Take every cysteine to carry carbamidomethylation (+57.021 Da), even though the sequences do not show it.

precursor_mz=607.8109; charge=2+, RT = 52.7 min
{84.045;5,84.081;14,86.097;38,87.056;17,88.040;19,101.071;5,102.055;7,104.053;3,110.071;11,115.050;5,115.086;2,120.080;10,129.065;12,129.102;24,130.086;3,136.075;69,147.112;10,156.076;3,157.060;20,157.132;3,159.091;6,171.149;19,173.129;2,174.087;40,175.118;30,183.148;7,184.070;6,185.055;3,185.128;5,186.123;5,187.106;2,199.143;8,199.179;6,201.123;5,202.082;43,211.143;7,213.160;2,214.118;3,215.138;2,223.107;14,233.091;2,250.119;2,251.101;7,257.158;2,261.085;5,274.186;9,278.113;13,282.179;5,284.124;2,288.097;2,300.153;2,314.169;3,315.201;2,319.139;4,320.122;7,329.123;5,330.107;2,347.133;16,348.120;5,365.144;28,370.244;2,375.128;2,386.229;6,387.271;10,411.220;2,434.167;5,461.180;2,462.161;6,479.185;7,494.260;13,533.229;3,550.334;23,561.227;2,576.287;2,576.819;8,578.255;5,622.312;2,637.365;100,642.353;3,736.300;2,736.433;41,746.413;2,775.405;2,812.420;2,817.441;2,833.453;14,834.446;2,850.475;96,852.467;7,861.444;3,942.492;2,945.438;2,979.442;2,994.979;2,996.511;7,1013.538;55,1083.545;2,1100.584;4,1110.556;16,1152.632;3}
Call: NSYNVSYLVR (confidence 99%)
Calculated mass: 1213.6091 Da
Mass error: -1.6 ppm
Cleavages seen: 8 of 9
Neutral mass: 1213.607 Da
Assignments:
175.118 → y1
274.186 → y2
387.271 → y3
550.334 → y4
637.365 → y5
736.433 → y6
850.475 → y7
1013.538 → y8
202.082 → b2
365.144 → b3
479.185 → b4
578.255 → b5
257.158 → y2-NH3
370.244 → y3-NH3
833.453 → y7-NH3
996.511 → y8-NH3
1083.545 → y9-NH3
184.070 → b2-H2O
185.055 → b2-NH3
347.133 → b3-H2O
348.120 → b3-NH3
461.180 → b4-H2O
462.161 → b4-NH3
561.227 → b5-NH3
87.056 → a1
174.087 → a2
186.123 → internal NV-CO
187.106 → internal VS
213.160 → internal LV
214.118 → internal NV
223.107 → internal SY-CO
233.091 → internal SY-H2O
250.119 → internal YN-CO
251.101 → internal SY
278.113 → internal YN
86.097 → Imm-L/I
136.075 → Imm-Y

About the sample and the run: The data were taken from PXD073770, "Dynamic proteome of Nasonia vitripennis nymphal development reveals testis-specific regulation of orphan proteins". The sample derives from Nasonia vitripennis. The peptides come from proteins digested with trypsin. Note that the instrument was Q Exactive HF.